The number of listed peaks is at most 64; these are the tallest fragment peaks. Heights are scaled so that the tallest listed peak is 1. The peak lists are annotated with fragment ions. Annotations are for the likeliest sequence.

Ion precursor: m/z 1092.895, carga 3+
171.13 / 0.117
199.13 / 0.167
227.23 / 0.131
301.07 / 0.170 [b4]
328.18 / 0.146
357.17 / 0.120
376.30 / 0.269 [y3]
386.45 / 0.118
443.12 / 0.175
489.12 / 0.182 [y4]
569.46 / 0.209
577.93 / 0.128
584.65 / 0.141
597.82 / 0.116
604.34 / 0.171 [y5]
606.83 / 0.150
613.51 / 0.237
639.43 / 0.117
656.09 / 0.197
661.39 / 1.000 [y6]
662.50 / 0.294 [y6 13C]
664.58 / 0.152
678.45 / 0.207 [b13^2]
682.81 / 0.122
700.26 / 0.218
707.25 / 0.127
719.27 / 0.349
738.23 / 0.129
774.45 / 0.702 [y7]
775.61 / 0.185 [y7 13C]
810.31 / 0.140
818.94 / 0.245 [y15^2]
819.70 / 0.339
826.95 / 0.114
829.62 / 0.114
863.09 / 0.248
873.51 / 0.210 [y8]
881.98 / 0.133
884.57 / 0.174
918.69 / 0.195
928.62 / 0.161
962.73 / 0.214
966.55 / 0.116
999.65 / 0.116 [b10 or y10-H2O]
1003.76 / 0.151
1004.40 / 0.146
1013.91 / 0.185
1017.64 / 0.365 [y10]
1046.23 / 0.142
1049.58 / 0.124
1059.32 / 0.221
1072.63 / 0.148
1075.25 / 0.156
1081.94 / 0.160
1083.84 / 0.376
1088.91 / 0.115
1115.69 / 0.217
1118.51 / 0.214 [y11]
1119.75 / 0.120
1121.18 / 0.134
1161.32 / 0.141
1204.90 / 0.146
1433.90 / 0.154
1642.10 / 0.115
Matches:
#1 GGSVLLEPVM(ox)KVEVVSPEEYTGSVIGDLNSR - 99%
Chemical formula: C142H234N36O50S | Matched intensity: 34% | Order not fixed by the main ion series: G1-V4, L5-E13, V14-S16, P17-Y20, G22-S23, N29-R31

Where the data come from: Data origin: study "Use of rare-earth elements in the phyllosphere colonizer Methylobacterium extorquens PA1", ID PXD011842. The sample was obtained from Methylorubrum extorquens PA1. Sample conditions: strain: PA1; material: bacterial cells; setting: in planta (Arabidopsis thaliana phyllosphere). Protein cleavage by trypsin. Fragment spectra were generated by HCD and measured on Orbitrap Fusion. Low-resolution MS/MS; allow 0.5 m/z on fragment masses.